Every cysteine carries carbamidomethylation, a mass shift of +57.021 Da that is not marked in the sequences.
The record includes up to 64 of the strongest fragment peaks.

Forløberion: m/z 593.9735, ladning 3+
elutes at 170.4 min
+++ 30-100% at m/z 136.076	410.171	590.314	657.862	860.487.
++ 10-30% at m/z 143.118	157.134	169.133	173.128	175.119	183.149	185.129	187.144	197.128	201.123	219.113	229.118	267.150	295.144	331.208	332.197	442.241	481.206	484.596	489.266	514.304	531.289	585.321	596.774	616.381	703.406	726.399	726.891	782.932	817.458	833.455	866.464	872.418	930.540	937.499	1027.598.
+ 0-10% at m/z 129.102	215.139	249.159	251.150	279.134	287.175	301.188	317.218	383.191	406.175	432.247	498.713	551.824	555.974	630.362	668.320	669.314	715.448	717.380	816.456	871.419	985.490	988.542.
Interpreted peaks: 317.218 [y3 +GLK] | 432.247 [y4 +N[Deamidated]] | 489.266 [y5 +G] | 590.314 [y6 +T] | 703.406 [y7 +I] | 866.464 [y8 +Y] | 937.499 [y9 +A] | 229.118 [b2 +ID] | 129.102 [y1-H2O] | 201.123 [a2] | 136.076 [immonium Y]
Peptide candidates:
* IDPSETTVAYITGN[Deamidated]GLK [very high, 98%]
Monoisotopic mass: 1778.8938 Da
Mass error: +2.7 ppm
Share of listed intensity explained: 20%
Backbone bonds with an ion: 8 of 16
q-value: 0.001
Order not fixed by the main ion series: I1-D2, P3-V8, G15-K17

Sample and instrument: For digestion, trypsin was used. Spectra were recorded on Q Exactive using HCD fragmentation.